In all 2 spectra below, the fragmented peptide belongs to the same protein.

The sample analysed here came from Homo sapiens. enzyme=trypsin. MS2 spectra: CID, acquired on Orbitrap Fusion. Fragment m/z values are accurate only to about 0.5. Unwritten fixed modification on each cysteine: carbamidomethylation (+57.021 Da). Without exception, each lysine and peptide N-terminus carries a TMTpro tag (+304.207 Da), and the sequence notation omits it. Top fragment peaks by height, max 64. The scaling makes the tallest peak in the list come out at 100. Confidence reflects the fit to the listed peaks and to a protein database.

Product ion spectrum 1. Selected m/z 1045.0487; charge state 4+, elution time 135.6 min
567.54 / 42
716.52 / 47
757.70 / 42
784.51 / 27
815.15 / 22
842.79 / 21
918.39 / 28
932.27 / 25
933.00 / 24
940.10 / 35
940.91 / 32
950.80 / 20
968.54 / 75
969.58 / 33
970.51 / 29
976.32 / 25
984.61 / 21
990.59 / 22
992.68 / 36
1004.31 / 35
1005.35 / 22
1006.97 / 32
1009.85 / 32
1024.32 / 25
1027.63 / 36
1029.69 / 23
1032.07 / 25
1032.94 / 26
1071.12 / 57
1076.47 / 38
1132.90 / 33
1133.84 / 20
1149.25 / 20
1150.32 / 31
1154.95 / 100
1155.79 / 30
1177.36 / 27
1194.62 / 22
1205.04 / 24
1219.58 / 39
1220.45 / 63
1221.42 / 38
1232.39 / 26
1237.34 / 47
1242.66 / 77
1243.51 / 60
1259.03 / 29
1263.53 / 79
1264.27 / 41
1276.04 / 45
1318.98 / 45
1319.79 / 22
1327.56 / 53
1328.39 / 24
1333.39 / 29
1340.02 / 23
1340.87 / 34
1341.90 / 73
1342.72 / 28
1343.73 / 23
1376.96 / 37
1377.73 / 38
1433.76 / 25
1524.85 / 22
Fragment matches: b26+++ (1154.95) | y20++ (1263.53) | b6 (968.54) | y21++ (1327.56) | y6 (716.52) | b2 (567.54) | y10++ (757.70) | y19++ (1219.58) | y16++ (1076.47) | y22++ (1376.96) | y13++ (940.10) | b6 iso1 (969.58) | y17++ (1132.90) | b19++ (1150.32) | y31+++ (1259.03) | y22+++ (918.39) | b4 (784.51) | y23++ (1433.76) | b11 (1524.85) | y11++ (815.15) | y20+++ (842.79)
Assignment: VYCGPSPSCLVQSSSLSNAHIDYTTKPAIIFR (99%)

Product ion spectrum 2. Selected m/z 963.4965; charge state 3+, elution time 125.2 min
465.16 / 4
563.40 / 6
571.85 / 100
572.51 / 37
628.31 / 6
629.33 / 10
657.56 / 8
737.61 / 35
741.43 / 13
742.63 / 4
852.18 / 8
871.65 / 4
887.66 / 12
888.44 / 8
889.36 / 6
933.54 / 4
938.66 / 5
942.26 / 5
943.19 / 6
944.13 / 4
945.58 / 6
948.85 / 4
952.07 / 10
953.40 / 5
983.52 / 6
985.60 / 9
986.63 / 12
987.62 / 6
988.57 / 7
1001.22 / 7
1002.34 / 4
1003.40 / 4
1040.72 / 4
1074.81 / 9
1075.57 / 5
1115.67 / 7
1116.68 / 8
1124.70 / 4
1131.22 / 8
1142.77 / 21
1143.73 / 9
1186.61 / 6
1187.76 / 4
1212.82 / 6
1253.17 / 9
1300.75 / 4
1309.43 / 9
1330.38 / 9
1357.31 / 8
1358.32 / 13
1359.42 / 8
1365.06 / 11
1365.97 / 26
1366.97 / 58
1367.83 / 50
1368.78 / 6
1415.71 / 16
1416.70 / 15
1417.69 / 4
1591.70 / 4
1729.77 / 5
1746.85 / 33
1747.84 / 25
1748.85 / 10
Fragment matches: y7++ (571.85) | y10++ (737.61) | b13 (1746.85) | b13 iso1 (1747.84) | y7 (1142.77) | b10 (1415.71) | b10 iso1 (1416.70) | b3 (741.43) | y13++ (887.66) | y8++ (629.33) | b18++ (1309.43) | y17++ (1074.81) | y7 iso1 (1143.73) | y18++ (1131.22) | y12++ (852.18) | y16++ (1001.22) | b7 (1115.67) | y19++ (1212.82) | b2 (628.31) | b8 (1186.61) | b5 (945.58) | b13-NH3 (1729.77) | b1 (465.16) | b3 iso1 (742.63) | y7-H2O (1124.70) | b8 iso1 (1187.76) | b9 (1300.75)
Assignment: CYLFGGLANDSEDPKNNIPR (99%)

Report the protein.
Host cell factor 1 (HCFC1, P51610).